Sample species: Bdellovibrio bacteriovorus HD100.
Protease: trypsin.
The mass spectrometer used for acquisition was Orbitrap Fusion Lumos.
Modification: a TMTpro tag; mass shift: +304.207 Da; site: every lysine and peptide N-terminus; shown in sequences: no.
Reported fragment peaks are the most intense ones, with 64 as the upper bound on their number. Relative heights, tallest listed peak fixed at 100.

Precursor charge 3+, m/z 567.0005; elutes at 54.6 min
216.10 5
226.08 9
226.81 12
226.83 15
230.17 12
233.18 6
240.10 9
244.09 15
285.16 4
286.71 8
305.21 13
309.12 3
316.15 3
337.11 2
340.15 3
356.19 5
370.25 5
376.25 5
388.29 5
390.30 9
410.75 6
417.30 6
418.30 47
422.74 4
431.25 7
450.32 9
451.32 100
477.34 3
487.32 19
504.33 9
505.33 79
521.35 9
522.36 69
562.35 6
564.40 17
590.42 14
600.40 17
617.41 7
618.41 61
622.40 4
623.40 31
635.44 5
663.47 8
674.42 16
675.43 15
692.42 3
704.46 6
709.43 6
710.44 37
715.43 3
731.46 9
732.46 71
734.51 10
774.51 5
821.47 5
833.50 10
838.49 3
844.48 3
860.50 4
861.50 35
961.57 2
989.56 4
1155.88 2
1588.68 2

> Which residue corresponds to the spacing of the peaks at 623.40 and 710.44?
They sit 87.04 apart, and that matches serine (S) (residue mass 87.03).

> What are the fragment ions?
451.32 [y1 +K]; 522.36 [y2 +A]; 623.40 [y3 +T]; 710.44 [y4 +S]; 838.49 [y5 +Q]; 418.30 [b1 +I]; 505.33 [b2 +S]; 618.41 [b3 +L]; 732.46 [b4 +N]; 861.50 [b5 +E]; 989.56 [b6 +Q]; 692.42 [y4-H2O]; 821.47 [y5-NH3]; 410.75 [y5-H2O^2]; 487.32 [b2-H2O]; 600.40 [b3-H2O]; 715.43 [b4-NH3]; 844.48 [b5-NH3]; 390.30 [a1]; 477.34 [a2]; 590.42 [a3]; 704.46 [a4]; 833.50 [a5]; 961.57 [a6]; 216.10 [internal QS]; 226.08 [internal NE-H2O]; 244.09 [internal NE]; 305.21 [whole tag]

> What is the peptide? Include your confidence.
ISLNEQSTAK
P(correct): 0.99

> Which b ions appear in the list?
b1, b2, b3, b4, b5 and b6.

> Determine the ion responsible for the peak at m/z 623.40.
The ion at m/z 623.40 is y3, corresponding to the last 3 residues (TAK), charge 1+.